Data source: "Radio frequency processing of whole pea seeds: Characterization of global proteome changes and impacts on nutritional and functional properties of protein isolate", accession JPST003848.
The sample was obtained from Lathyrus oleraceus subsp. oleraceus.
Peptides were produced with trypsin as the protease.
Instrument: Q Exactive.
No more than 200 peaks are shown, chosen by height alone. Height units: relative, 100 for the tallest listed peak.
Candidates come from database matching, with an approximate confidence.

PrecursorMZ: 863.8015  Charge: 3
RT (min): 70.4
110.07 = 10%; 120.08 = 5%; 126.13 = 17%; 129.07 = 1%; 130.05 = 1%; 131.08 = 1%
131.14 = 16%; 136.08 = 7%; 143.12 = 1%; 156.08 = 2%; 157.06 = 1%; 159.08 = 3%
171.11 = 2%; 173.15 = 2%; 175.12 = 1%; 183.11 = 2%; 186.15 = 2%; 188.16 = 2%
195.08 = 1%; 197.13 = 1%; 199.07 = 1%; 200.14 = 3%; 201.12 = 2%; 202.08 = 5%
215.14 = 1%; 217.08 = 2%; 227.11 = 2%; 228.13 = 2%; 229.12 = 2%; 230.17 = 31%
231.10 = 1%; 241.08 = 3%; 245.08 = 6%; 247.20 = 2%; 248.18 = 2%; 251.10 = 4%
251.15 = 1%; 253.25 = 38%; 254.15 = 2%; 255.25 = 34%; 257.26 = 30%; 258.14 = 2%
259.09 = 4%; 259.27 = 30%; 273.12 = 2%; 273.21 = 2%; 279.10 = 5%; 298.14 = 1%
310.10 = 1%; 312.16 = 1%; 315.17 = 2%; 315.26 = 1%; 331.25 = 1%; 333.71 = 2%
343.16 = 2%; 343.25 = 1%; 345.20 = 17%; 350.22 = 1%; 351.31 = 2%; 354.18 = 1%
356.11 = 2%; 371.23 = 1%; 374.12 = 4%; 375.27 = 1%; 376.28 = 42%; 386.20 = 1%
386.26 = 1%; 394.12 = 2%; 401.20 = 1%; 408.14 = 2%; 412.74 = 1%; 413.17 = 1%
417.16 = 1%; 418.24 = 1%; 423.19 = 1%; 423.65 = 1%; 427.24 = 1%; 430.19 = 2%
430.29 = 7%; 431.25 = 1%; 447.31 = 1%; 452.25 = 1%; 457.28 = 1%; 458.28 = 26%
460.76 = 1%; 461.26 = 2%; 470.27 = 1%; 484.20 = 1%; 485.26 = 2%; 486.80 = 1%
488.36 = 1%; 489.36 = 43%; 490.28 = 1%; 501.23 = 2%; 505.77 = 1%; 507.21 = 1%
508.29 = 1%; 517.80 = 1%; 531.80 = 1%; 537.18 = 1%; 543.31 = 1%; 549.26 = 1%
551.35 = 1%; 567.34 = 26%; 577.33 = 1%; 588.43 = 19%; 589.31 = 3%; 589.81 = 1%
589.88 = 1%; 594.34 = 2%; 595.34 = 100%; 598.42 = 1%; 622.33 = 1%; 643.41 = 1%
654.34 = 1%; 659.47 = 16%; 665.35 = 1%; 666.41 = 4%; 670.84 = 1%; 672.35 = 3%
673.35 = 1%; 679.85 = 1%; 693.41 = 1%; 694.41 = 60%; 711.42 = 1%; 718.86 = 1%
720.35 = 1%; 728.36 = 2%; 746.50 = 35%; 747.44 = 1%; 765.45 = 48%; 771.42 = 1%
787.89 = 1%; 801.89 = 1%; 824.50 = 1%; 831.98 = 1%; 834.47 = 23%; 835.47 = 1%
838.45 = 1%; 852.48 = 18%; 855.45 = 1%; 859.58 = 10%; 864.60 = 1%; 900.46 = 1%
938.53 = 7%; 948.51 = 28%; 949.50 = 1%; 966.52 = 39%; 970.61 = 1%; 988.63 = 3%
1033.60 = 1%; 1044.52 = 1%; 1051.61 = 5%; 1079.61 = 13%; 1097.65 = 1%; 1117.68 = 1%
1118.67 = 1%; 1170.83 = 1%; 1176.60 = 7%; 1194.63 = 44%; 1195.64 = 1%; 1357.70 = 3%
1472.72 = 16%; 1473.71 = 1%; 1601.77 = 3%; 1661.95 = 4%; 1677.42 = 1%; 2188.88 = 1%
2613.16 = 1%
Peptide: (+229.16)-DLHVASNIDYDEEISAVLK(+229.16), 0.99
Theoretical neutral mass: 2588.3739 Da
Share of listed intensity explained: 74%
Cleavages seen: 18 of 18
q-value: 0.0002
Protein's organism: Pisum sativum
Precursor neutral mass: 2588.383 Da
Fragment assignments:
- 376.28: y1
- 489.36: y2
- 588.43: y3
- 659.47: y4
- 746.50: y5
- 859.58: y6
- 988.63: y7
- 345.20: b1
- 458.28: b2
- 595.34: b3
- 694.41: b4
- 765.45: b5
- 852.48: b6
- 966.52: b7
- 1079.61: b8
- 1194.63: b9
- 1357.70: b10
- 1472.72: b11
- 1601.77: b12
- 970.61: y7-H2O
- 577.33: b3-H2O
- 747.44: b5-H2O
- 834.47: b6-H2O
- 589.31: b9-NH3 2+
- 670.84: b10-NH3 2+
- 728.36: b11-NH3 2+
- 567.34: a3
- 666.41: a4
- 938.53: a7
- 1051.61: a8
- 131.08: AS-CO internal
- 143.12: VA-CO internal
- 159.08: AS internal
- 171.11: VA internal
- 183.11: IS-H2O internal
- 200.14: NI-CO internal
- 201.12: IS internal
- 202.08: SN internal
- 217.08: DE-CO internal
- 228.13: NI internal
- 229.12: ID internal
- 231.10: EE-CO internal
- 241.08: EE-H2O internal
- 245.08: DE internal
- 251.10: DY-CO internal
- 251.15: LH internal
- 258.14: VAS internal
- 259.09: EE internal
- 273.12: ASN internal
- 279.10: DY internal
- 315.17: SNI internal
- 343.16: NID internal
- 350.22: LHV internal
- 356.11: DEE-H2O internal
- 371.23: ISAV internal
- 374.12: DEE internal
- 386.20: ASNI internal
- 394.12: DYD internal
- 401.20: EISA internal
- 408.14: YDE internal
- 430.19: SNID internal
- 507.21: IDYD internal
- 537.18: YDEE internal
- 110.07: immonium H
- 136.08: immonium Y
- 230.17: tag ion
- 126.13: tag reporter
- 131.14: tag reporter
- 589.81: b9-NH3 2+ 13C
- 835.47: b6-H2O 13C
- 1195.64: b9 13C
- 1473.71: b11 13C